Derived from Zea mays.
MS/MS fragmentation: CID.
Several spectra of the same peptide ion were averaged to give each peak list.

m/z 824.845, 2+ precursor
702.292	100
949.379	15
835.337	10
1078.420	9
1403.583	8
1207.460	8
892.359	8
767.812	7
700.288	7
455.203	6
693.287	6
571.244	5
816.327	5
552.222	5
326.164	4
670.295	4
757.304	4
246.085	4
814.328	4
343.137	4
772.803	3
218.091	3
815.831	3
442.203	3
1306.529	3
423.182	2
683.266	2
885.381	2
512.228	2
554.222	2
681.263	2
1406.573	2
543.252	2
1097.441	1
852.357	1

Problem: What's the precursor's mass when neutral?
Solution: Take the m/z, subtract 1.00728, multiply what remains by 2, and you get 1647.675 Da.

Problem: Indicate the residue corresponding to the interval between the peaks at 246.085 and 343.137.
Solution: gap=97.052; residue=proline (P); residue mass=97.053

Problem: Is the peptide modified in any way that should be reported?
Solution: Yes. Modification(s): oxidation on M13.

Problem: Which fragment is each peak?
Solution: 423.182: y3, 552.222: y4, 681.263: y5, 835.337: y7, 892.359: y8, 949.379: y9, 1078.420: y10, 1207.460: y11, 1306.529: y12, 1403.583: y13, 702.292: y13++, 767.812: y14++, 246.085: b2, 343.137: b3, 442.203: b4, 571.244: b5, 700.288: b6, 757.304: b7, 814.328: b8, 1097.441: b11, 885.381: y9-CH4SO, 670.295: y13-CH4SO++, 693.287: y13-H2O++, 554.222: b5-NH3, 683.266: b6-NH3, 218.091: a2, 543.252: a5, 815.831: precursor-H2O++, 816.327: precursor-NH3++, 326.164: internal PVE, 455.203: internal PVEE, 512.228: internal PVEEG

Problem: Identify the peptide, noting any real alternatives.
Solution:
  NMPVEEGGPGEEM[Oxidation]EK (high)

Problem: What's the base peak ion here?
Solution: mz=702.292; ion=y13++; description=the last 13 residues (PVEEGGPGEEMEK), charge 2+